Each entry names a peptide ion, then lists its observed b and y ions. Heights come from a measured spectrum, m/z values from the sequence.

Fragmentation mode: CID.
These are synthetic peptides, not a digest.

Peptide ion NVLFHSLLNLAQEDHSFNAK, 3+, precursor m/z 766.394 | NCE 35
327.203 13 b3
332.193 2 y3
352.180 3 y6^2
409.693 1 y7^2
462.769 3 b8^2
474.271 5 b4
479.261 4 y4
519.790 3 b9^2
538.244 3 y9^2
566.293 9 y5
573.762 7 y10^2
576.332 3 b10^2
611.330 13 b5
611.851 4 b11^2
630.304 5 y11^2
675.880 2 b12^2
687.326 11 y12^2
698.362 6 b6
703.352 8 y6
740.401 4 b13^2
743.868 21 y13^2
797.915 2 b14^2
800.410 9 y14^2
811.446 3 b7
818.379 8 y7
843.926 46 y15^2
866.444 2 b15^2
909.960 5 b16^2
912.455 100 y16^2
924.530 7 b8
947.422 10 y8
983.495 7 b17^2
985.990 90 y17^2
1038.573 7 b9
1040.516 12 b18^2
1042.532 72 y18^2
1075.480 19 y9
1146.517 10 y10
1151.657 5 b10
1222.694 6 b11
1259.601 3 y11
1373.644 2 y12
1594.822 3 b14

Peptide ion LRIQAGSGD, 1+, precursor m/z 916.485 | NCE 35
270.192 10 b2
383.277 6 b3
406.157 4 y5
511.335 23 b4
534.215 5 y6
582.372 8 b5
639.394 10 b6
647.299 6 y7
726.426 10 b7
783.447 100 b8
803.401 11 y8

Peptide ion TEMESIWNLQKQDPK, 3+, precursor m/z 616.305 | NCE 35
231.098 11 b2
244.166 7 y2
359.193 2 y3
362.138 1 b3
372.206 1 y6^2
485.769 3 y8^2
487.251 1 y4
491.181 2 b4
578.213 9 b5
635.351 3 y10^2
678.867 14 y11^2
680.832 2 b11^2
691.297 1 b6
743.405 20 y6
744.861 6 b12^2
802.375 17 b13^2
808.909 100 y13^2
850.901 2 b14^2
873.430 5 y14^2
1104.503 2 b9

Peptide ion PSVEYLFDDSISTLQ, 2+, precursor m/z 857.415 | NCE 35
260.160 6 y2
284.160 3 b3
361.208 6 y3
413.203 15 b4
448.240 51 y4
561.324 10 y5
576.266 28 b5
648.356 19 y6
689.350 85 b6
763.383 17 y7
836.419 81 b7
878.410 48 y8
951.446 23 b8
1025.479 100 y9
1066.473 26 b9
1138.563 40 y10
1153.505 13 b10
1266.589 73 b11
1301.626 14 y11
1353.621 12 b12
1430.669 3 y12
1454.669 11 b13
1567.753 34 b14